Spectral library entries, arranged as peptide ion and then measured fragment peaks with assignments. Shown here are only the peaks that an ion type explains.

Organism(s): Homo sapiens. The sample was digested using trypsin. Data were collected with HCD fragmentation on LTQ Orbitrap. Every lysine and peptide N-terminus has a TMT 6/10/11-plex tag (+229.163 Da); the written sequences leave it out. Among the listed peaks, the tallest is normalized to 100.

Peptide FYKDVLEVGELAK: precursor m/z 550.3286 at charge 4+
120.081 4 imm F
157.097 3 internal VG
157.133 3 internal LA-CO
159.077 4 internal GE-CO
185.128 2 internal LA
187.072 14 internal GE
215.139 4 internal LE-CO
224.160 3 y2++
230.171 37 cleaved tag
243.134 3 internal LE
286.140 4 internal EVG
300.156 2 internal GEL
349.244 3 a1
376.276 58 y1
377.240 5 b1
447.313 93 y2
449.283 4 b3++
506.798 100 b4++
544.331 3 y8++
556.332 55 b5++
560.398 22 y3
612.874 47 b6++
677.395 73 b7++
689.439 5 y4
726.930 8 b8++
746.463 10 y5
755.440 18 b9++
819.961 7 b10++
1012.587 4 b4
1111.656 2 b5
How sure: 0.90

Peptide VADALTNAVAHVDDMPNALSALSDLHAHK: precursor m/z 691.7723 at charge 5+
110.071 72 imm H
159.077 6 internal SA
181.109 9 internal AH-CO
183.113 5 internal LS-H2O
184.108 6 internal PN-CO
201.124 5 internal LS
209.104 16 internal AH
212.103 33 internal PN
230.170 26 cleaved tag
251.151 9 internal LH
254.151 7 internal ALS-H2O
272.162 6 internal ALS
283.141 11 internal PNA
329.238 5 b1
361.220 22 y4++
376.277 42 y1
417.762 19 y5++
467.189 14 internal HVDD
475.274 7 y6++
513.335 59 y2
515.303 22 b3
518.791 25 y7++
575.334 16 y8++
584.373 45 y3
586.341 25 b4
610.850 17 y9++
645.363 6 y10-H2O++
646.863 23 b11++
654.368 64 y10++
696.397 16 b12++
699.424 21 b5
710.912 9 y11++
711.410 9 y11++ M+1
721.431 19 y4
753.911 15 b13++
800.473 6 b6
802.915 5 b14-NH3++
811.425 100 b14++
876.944 40 b15++
914.514 8 b7
982.494 12 b17++
985.556 15 b8
1036.577 5 y7
1084.624 18 b9
1155.656 27 b10
How sure: 0.99

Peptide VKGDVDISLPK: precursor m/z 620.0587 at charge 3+
201.124 4 internal IS
230.170 97 cleaved tag
237.168 9 y2++
301.244 7 a1
329.239 7 b1
376.276 29 y1
429.777 50 b4++
473.329 90 y2
536.824 100 b6++
586.418 6 y3
593.366 14 b7++
627.877 16 b8-H2O++
636.882 19 b8++
673.446 13 y4
765.465 4 y10++
786.529 10 y5
858.549 6 b4
1072.641 14 b6
1185.727 4 b7
1272.758 5 b8
How sure: 0.99

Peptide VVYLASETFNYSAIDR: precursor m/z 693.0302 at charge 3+
120.081 63 imm F
136.076 25 imm Y
141.066 4 internal AS-H2O
158.093 8 y1-NH3
159.077 5 internal AS
175.119 49 y1
189.087 5 internal SE-CO
199.072 6 internal SE-H2O
217.082 8 internal SE
230.171 48 cleaved tag
250.118 5 internal NY-CO
262.119 7 internal FN
273.120 11 y2-NH3
278.114 6 internal NY
290.147 7 y2
301.244 25 a1
329.239 50 b1
400.312 6 a2
403.230 6 y3
428.308 51 b2
474.268 12 y4
561.300 27 y5
563.379 6 a3
591.371 100 b3
676.462 7 a4
704.456 58 b4
724.363 23 y6
775.492 36 b5
821.384 7 y7-NH3
838.407 26 y7
844.514 16 b6-H2O
862.527 11 b6
985.475 14 y8
991.568 6 b7
1074.603 6 b8-H2O
1086.524 12 y9
How sure: 0.99